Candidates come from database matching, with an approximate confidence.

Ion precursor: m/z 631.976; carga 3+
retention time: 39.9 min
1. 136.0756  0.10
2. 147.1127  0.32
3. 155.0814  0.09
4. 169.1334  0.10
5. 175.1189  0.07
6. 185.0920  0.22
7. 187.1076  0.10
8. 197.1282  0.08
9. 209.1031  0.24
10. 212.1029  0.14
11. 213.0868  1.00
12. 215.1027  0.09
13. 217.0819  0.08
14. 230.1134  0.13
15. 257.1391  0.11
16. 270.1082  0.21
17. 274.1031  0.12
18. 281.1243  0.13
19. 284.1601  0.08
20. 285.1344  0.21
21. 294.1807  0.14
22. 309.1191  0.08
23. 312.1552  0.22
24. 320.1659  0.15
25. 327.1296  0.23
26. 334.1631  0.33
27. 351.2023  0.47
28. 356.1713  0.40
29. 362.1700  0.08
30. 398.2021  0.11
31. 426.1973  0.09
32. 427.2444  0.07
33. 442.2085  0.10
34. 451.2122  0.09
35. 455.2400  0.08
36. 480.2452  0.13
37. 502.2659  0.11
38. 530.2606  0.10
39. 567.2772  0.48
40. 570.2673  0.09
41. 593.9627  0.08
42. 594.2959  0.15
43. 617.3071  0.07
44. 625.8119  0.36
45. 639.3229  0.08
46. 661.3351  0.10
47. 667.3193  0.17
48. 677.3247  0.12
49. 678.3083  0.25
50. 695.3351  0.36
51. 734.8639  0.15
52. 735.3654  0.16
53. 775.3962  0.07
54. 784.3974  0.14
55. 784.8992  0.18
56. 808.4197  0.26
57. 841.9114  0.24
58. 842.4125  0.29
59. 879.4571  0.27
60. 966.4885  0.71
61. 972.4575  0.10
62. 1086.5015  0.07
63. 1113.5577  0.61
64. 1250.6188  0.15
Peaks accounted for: 147.1127 (y1 +K); 294.1807 (y2 +F); 351.2023 (y3 +G); 480.2452 (y4 +E); 567.2772 (y5 +S); 695.3351 (y6 +Q); 808.4197 (y7 +I); 879.4571 (y8 +A); 966.4885 (y9 +S); 1113.5577 (y10 +F); 1250.6188 (y11 +H); 625.8119 (y11^2+); 661.3351 (y12^2+ +A); 734.8639 (y13^2+ +F); 784.3974 (y14^2+ +V); 841.9114 (y15^2+ +D); 593.9627 (y16^3+ +P); 212.1029 (b3 +GGP); 327.1296 (b4 +D); 426.1973 (b5 +V); 1086.5015 (b11); 677.3247 (y6-H2O); 678.3083 (y6-NH3); 775.3962 (y14-H2O^2+); 309.1191 (b4-H2O); 398.2021 (a5); 155.0814 (internal GP); 185.0920 (internal PD-CO); 187.1076 (internal DV-CO); 209.1031 (internal AH); 213.0868 (internal PD); 215.1027 (internal DV); 217.0819 (internal SE); 257.1391 (internal HF-CO); 270.1082 (internal GPD); 274.1031 (internal SEG); 285.1344 (internal HF); 312.1552 (internal PDV); 356.1713 (internal FAH); 362.1700 (internal DVF); 455.2400 (internal VFAH); 530.2606 (internal PDVFA); 667.3193 (internal PDVFAH); 594.2959 (y16^3+ isotope); 735.3654 (y13^2+ isotope); 784.8992 (y14^2+ isotope); 842.4125 (y15^2+ isotope)
Candidate sequences:
#1 GGPDVFAHFSAIQSEGFK, 99%
Mods: none; Elemental formula: C87H124N22O26; Bonds covered: 16 of 17; Protein: Cold shock-like protein (VSAL_II0614, B6ERN5); Position in protein: 25-42; Neutral mass: 1892.906 Da; Peptide ends: one end was not made by the enzyme

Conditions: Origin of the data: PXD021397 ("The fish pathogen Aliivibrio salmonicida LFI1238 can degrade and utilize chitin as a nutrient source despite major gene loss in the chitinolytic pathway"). The sample is from Aliivibrio salmonicida LFI1238. Experimental condition: strain: LFI1238; medium: minimal medium with 1% beta-chitin as sole carbon source; time: mid-exponential phase. Proteolysis: trypsin. Acquired on Q Exactive with HCD.